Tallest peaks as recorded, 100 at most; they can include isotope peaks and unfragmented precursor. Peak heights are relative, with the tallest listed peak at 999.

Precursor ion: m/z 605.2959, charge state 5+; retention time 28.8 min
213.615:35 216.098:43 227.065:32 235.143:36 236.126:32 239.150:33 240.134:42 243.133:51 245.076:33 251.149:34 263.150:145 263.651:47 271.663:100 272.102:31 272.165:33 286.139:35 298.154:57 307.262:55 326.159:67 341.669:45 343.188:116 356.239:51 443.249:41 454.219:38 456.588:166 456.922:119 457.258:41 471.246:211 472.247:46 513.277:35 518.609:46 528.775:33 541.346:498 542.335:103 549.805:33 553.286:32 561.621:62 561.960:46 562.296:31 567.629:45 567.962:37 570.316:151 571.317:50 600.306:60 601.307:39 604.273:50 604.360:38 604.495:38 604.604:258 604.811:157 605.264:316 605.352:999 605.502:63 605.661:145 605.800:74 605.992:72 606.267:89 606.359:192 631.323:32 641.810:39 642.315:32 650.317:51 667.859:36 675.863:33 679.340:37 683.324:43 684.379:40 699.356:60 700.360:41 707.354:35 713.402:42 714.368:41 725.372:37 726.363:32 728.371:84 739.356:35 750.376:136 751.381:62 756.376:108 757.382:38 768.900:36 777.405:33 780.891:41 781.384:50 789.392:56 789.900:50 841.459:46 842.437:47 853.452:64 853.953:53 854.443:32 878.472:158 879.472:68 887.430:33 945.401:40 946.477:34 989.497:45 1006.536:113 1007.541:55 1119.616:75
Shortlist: {"WRQVEGMEDWKQDSQLQKAREDIF": "99%"}
Modifications: none | Calculated mass: 3021.4403 Da | Precursor mass error: +0.9 ppm | Matched intensity: 31% | Cleavages seen: 16 of 23 | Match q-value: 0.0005 | Species: Homo sapiens | Precursor neutral mass: 3021.443 Da | Order not fixed by the main ion series: W1-R2, E8-D9, S14-Q15, R20-F24
Identified fragments:
y5 679.340
y6 750.376
y7 878.472
y8 1006.536
y9 1119.616
y11(2+) 667.859
y12(2+) 725.372
y13(2+) 789.392
y14(2+) 853.452
y15(2+) 946.477
y15(3+) 631.323
b2 343.188
b3 471.246
b3(2+) 236.126
b4 570.316
b5 699.356
b6 756.376
b7 887.430
y8-NH3 989.497
y13-NH3(2+) 780.891
b2-NH3 326.159
b3-NH3 454.219
b4-NH3 553.286
b5-NH3(2+) 341.669
b6-NH3 739.356
a3 443.249
internal VEG 286.139
internal KAR 356.239
internal RQVE 513.277
b3 isotope 472.247
b4 isotope 571.317
b5 isotope 700.360
y6 isotope 751.381
b6 isotope 757.382
y13(2+) isotope 789.900
y14(2+) isotope 853.953
y7 isotope 879.472
y8 isotope 1007.541

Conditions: This sample is of Homo sapiens origin. Experimental condition: material: urine; method: CE-MS/MS, Orbitrap Velos, positive mode, HCD. Digestion: none; peptides measured without protease treatment.